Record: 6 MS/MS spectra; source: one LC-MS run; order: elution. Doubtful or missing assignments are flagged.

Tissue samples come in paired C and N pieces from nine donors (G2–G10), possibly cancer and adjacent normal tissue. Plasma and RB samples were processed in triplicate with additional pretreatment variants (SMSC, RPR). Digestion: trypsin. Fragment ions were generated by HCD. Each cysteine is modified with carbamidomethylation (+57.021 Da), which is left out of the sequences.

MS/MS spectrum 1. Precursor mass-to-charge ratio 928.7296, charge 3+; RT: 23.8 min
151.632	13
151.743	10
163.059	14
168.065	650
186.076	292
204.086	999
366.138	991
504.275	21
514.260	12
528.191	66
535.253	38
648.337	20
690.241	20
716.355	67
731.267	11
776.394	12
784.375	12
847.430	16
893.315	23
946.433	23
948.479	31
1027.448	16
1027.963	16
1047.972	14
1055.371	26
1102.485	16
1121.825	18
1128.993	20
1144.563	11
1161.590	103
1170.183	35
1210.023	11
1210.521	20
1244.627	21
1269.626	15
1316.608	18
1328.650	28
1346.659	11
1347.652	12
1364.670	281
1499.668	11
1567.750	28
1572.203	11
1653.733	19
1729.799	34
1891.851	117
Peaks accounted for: y4 at 535.253, y5 +I at 648.337, y6 +Q at 776.394, y7 +A at 847.430, y8 +T at 948.479, b5 at 514.260, HexNAc-2H2O oxonium at 168.065, HexNAc-H2O oxonium at 186.076, HexNAc oxonium at 204.086, HexHexNAc oxonium at 366.138, Hex2HexNAc oxonium at 528.191, Y2^2 at 784.375, Y4^2 at 946.433, Y5^2 at 1027.448, Y0 at 1161.590, Y1 at 1364.670, Y2 at 1567.750, Y3 at 1729.799, Y4 at 1891.851
Possible peptides:
  N(HexNAc4Hex5)VTAQICIDK	90%
Elemental formula: C110H186N18O62S
Mass error: -0.2 ppm

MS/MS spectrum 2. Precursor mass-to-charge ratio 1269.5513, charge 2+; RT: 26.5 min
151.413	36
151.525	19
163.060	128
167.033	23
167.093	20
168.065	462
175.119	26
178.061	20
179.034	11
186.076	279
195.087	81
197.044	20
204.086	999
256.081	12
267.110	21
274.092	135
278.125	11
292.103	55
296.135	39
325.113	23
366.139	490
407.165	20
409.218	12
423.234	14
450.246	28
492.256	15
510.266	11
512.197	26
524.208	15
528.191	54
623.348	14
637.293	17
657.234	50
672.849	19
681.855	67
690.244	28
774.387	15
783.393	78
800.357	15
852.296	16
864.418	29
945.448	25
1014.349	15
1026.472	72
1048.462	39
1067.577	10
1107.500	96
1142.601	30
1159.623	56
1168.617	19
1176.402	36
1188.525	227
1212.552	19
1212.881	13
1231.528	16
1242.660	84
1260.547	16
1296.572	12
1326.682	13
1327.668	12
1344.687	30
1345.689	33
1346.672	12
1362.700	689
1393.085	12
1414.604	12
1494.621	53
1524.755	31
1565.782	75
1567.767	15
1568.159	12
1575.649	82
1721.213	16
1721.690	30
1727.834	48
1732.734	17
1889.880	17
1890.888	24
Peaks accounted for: y1 +R at 175.119, y3 +FT at 423.234, b2 +GH at 195.087, b3 +T at 296.135, b4 +L at 409.218, b5 +T at 510.266, b6 +L at 623.348, b3-18 at 278.125, b5-18 at 492.256, a2 at 167.093, HexNAc-2H2O oxonium at 168.065, HexNAc-H2O oxonium at 186.076, HexNAc oxonium at 204.086, HexHexNAc oxonium at 366.139, Hex2HexNAc oxonium at 528.191, Y1^2 at 681.855, Y2^2 at 783.393, Y3^2 at 864.418, Y4^2 at 945.448, Y5^2 at 1026.472, Y0 at 1159.623, Y1 at 1362.700, Y2 at 1565.782, Y3 at 1727.834, Y4 at 1889.880, Y4 isotope at 1890.888
Possible peptides:
  GHTLTLNFTR plus an N-glycan near 1378 Da; its composition is open	90%

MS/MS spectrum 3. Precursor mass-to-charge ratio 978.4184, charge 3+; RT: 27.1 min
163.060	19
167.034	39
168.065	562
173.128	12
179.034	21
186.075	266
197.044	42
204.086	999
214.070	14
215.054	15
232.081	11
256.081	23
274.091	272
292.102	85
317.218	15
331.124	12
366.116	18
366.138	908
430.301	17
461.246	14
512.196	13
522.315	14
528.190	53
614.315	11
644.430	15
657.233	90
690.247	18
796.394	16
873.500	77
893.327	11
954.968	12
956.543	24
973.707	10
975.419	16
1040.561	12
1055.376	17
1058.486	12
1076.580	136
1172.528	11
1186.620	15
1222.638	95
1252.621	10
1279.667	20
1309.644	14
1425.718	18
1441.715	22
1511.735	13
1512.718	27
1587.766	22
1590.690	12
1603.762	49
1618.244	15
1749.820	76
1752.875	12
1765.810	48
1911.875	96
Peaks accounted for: y3 +GIK at 317.218, y4 +L at 430.301, y6 +TL at 644.430, b3 +NDT at 331.124, b6 +LLG at 614.315, HexNAc-2H2O oxonium at 168.065, HexNAc-H2O oxonium at 186.075, HexNAc oxonium at 204.086, NeuAc-H2O oxonium at 274.091, NeuAc oxonium at 292.102, HexHexNAc oxonium at 366.138, HexHexNAcFuc oxonium at 512.196, Hex2HexNAc oxonium at 528.190, HexHexNAcNeuAc oxonium at 657.233, Y0 at 873.500, Y1 at 1076.580, Y1+Fuc at 1222.638, Y2 at 1279.667, Y2+Fuc at 1425.718, Y3 at 1441.715, Y4 at 1603.762, Y5 at 1765.810
Possible peptides:
  N(HexNAc4Hex5Fuc1NeuAc1)DTLLGIK	90%
Elemental formula: C117H197N15O70
Mass error: +0.6 ppm

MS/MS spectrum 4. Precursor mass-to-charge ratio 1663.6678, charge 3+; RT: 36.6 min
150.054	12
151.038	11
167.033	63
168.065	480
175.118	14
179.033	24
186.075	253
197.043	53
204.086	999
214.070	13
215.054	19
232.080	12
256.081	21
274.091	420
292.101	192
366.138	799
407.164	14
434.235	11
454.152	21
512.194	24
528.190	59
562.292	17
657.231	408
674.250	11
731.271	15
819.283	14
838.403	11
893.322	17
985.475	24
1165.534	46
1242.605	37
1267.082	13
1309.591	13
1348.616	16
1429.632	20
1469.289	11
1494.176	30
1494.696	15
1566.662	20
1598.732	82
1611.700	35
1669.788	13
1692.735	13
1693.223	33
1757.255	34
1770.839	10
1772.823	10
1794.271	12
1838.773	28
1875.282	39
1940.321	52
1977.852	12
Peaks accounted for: y1 +R at 175.118, y4 +GTT at 434.235, y5 +Q at 562.292, y7 +FE at 838.403, y8 +F at 985.475, y11 +SAV at 1242.605, y15 at 1598.732, y16 +A at 1669.788, y17 +T at 1770.839, HexNAc-2H2O oxonium at 168.065, HexNAc-H2O oxonium at 186.075, HexNAc oxonium at 204.086, NeuAc-H2O oxonium at 274.091, NeuAc oxonium at 292.101, HexHexNAc oxonium at 366.138, HexHexNAcFuc oxonium at 512.194, Hex2HexNAc oxonium at 528.190, HexHexNAcNeuAc oxonium at 657.231, Y1^2 at 1165.534, Y2^2 at 1267.082
Possible peptides:
  ENLTAPGSDSAVFFEQGTTR carrying about 2862 Da of N-glycan of unsettled composition	90%

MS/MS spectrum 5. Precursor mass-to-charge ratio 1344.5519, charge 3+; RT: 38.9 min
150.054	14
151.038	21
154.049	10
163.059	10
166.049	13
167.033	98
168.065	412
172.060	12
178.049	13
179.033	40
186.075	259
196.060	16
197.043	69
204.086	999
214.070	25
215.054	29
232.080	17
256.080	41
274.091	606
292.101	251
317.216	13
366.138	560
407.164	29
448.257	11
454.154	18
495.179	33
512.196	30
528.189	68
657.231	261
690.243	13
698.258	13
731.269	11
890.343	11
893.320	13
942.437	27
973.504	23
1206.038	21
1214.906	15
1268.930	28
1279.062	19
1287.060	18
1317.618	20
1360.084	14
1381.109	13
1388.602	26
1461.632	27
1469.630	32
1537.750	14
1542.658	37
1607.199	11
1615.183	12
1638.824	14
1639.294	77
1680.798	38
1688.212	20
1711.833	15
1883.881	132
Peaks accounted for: none
Possible peptides: unidentified

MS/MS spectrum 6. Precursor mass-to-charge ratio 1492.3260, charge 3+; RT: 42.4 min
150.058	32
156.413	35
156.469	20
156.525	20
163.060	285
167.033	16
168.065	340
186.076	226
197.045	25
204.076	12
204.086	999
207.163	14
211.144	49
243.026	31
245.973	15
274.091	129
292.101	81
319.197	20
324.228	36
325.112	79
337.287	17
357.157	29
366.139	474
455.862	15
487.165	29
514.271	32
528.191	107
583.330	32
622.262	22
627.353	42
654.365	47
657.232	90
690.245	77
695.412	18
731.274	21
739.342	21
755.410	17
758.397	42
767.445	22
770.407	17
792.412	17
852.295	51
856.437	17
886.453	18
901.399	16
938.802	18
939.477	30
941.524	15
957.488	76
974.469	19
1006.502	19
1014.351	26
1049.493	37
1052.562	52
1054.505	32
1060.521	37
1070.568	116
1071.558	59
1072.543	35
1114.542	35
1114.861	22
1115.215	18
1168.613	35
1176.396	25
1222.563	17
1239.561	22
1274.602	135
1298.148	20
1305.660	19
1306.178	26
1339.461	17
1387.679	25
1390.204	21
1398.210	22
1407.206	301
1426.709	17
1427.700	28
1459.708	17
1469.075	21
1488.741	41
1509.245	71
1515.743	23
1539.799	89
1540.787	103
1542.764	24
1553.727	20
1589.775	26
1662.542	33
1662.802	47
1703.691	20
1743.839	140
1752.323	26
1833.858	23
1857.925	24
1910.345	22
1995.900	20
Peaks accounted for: y3 +ATK at 319.197, y9 at 974.469, y15 at 1540.787, b5 at 514.271, b6 +L at 627.353, b7 +M at 758.397, b8 +Q at 886.453, b9 +A at 957.488, b10 +L at 1070.568, b14 at 1426.709, b15 +L at 1539.799, y10-17 at 1054.505, b9-18 at 939.477, b10-18 at 1052.562, HexNAc-2H2O oxonium at 168.065, HexNAc-H2O oxonium at 186.076, HexNAc oxonium at 204.086, HexHexNAc oxonium at 366.139, Hex2HexNAc oxonium at 528.191, Y0^2 at 1305.660, Y1^2 at 1407.206, Y3^2 at 1589.775, int PL at 211.144, int PLL at 324.228, int PMQ at 357.157, int PLLMQ at 583.330, int PLLMQA at 654.365
Possible peptides:
  MATPLLMQALPMGALPQGPMQNATK, glycosylated (about 1865 Da of glycan, composition uncertain)	90%